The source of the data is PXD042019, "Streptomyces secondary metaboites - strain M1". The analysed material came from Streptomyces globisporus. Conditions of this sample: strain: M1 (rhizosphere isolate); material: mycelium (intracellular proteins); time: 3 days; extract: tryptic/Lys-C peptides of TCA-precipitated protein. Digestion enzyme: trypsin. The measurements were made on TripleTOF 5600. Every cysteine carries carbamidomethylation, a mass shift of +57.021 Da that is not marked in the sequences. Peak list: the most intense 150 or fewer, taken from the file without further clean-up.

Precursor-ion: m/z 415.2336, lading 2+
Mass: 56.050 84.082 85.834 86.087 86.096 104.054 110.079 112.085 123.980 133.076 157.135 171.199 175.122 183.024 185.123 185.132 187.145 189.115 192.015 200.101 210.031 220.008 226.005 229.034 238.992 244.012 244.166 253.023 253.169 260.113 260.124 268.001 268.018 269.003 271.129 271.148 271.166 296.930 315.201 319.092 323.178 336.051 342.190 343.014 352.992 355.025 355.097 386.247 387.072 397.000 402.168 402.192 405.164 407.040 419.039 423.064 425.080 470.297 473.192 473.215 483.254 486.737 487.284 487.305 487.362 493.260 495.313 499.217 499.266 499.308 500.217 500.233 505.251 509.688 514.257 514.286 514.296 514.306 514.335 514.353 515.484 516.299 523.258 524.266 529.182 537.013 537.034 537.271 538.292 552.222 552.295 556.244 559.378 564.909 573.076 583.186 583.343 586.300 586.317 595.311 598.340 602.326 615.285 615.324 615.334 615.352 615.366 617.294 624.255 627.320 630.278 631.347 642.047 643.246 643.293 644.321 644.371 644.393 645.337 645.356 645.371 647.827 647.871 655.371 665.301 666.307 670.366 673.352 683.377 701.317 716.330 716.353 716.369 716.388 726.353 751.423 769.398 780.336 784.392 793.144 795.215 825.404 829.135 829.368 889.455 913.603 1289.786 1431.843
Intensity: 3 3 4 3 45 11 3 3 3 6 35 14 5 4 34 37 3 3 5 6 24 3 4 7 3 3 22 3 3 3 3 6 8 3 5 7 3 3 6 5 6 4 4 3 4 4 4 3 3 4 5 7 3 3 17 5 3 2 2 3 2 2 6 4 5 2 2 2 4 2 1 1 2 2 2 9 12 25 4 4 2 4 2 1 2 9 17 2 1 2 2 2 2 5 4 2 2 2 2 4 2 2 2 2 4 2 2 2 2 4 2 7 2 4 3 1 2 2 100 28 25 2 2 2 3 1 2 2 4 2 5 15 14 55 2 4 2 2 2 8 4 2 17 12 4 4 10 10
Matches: {"IAMGAAAPK": 0.99}
Mods: none
Calculated monoisotopic mass: 828.4528 Da
Precursor mass error: -0.1 ppm
Share of listed intensity explained: 30%
Cleavages seen: 6 of 8
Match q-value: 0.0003
Species: Streptomyces globisporus
Neutral mass: 828.453 Da
Annotated peaks: 84.08 -> immonium K-NH3 | 86.10 -> immonium L/I | 104.05 -> immonium M | 157.14 -> a2 | 185.13 -> b2 | 200.10 -> int(GAA) | 244.17 -> y2 | 315.20 -> y3 | 323.18 -> y7^2 | 386.25 -> y4 | 514.30 -> y6 | 586.30 -> b7 | 645.34 -> y7 | 716.37 -> y8